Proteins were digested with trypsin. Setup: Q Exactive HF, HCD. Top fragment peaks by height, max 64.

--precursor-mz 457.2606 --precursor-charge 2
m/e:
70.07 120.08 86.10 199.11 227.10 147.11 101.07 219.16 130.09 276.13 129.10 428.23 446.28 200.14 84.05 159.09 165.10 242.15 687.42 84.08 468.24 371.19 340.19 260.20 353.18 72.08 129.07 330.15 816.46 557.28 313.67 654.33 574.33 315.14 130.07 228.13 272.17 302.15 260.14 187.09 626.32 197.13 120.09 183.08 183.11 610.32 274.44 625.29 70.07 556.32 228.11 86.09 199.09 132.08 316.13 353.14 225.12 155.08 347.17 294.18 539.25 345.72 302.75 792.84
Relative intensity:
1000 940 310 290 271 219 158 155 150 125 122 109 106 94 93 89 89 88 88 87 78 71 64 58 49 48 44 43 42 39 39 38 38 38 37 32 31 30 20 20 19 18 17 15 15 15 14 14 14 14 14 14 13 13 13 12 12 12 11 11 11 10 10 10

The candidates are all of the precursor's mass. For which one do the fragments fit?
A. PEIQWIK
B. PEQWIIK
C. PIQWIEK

The peptide is PEIQWIK (A). Ion matches (b and y): 10 for A, 6 for B and 2 for C.

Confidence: confident
Peak annotations:
147.11,y1
260.20,y2
446.28,y3
574.33,y4
687.42,y5
816.46,y6
227.10,b2
340.19,b3
468.24,b4
654.33,b5
129.10,y1-H2O
130.09,y1-NH3
556.32,y4-H2O
199.11,a2
242.15,int. IQ
315.14,int. QW
353.18,int. EIQ-H2O
371.19,int. EIQ
428.23,int. IQW
70.07,Imm-P
84.05,Imm-E-H2O
84.08,Imm-K-NH3
86.10,Imm-L/I
101.07,Imm-Q
159.09,Imm-W